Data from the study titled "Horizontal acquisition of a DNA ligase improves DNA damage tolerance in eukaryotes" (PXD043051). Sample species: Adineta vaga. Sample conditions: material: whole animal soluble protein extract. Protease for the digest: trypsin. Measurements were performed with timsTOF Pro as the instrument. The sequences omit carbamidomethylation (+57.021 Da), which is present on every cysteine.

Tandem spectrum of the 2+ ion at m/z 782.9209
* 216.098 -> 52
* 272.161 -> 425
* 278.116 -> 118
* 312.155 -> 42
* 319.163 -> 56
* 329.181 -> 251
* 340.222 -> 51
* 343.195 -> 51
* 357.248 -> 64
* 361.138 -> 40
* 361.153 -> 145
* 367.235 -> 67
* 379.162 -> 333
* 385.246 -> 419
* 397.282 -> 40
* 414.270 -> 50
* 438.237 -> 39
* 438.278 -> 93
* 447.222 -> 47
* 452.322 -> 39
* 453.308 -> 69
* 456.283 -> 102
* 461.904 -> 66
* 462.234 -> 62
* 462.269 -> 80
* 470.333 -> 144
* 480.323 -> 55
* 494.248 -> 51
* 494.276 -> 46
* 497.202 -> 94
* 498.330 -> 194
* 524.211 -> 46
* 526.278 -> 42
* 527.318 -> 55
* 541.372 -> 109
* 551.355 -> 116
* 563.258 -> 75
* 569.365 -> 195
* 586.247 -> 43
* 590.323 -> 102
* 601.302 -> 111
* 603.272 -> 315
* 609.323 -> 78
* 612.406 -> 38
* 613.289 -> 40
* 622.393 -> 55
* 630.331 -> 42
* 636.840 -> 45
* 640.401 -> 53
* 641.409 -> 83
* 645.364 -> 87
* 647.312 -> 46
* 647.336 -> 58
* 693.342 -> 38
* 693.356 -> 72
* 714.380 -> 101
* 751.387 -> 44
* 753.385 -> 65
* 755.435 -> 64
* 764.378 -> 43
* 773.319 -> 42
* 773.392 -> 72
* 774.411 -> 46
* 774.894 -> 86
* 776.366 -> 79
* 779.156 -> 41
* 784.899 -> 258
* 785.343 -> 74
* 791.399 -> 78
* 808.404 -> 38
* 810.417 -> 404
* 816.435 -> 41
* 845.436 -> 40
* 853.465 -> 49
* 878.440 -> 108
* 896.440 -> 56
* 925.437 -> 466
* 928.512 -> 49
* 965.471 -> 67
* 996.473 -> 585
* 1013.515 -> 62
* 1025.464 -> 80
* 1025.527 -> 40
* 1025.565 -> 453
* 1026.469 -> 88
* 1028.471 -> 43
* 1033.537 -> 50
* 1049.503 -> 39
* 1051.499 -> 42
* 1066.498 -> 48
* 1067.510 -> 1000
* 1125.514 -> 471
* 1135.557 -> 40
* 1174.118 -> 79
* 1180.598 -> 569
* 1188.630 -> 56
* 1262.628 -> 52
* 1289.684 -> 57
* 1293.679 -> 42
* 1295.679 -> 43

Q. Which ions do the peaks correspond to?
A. y4 = 462.269 | y5 = 590.323 | y6 = 753.385 | y7 = 810.417 | y8 = 925.437 | y9 = 996.473 | y10 = 1067.510 | y11 = 1180.598 | y12 = 1293.679 | y12++ = 647.336 | b3 = 272.161 | b4 = 385.246 | b5 = 498.330 | b6 = 569.365 | b7 = 640.401 | b8 = 755.435 | y10-H2O = 1049.503 | b4-H2O = 367.235 | b5-H2O = 480.323 | b6-H2O = 551.355 | b7-H2O = 622.393 | a4 = 357.248 | a5 = 470.333 | a6 = 541.372 | a7 = 612.406 | precursor-NH3++ = 774.411 | int. QS = 216.098 | int. YQS-H2O = 361.153 | int. YQS = 379.162 | int. GLLI = 397.282

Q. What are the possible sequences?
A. TGLLIAADGYQSSIR
ID confidence: 0.99

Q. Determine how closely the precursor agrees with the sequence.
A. The calculated value is m/z 782.9201, and the resulting error is +1.0 ppm.

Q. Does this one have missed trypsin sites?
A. The peptide contains none.

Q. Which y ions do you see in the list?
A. y4, y5, y6, y7, y8, y9, y10, y11 and y12.

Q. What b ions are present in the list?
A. b3, b4, b5, b6, b7 and b8.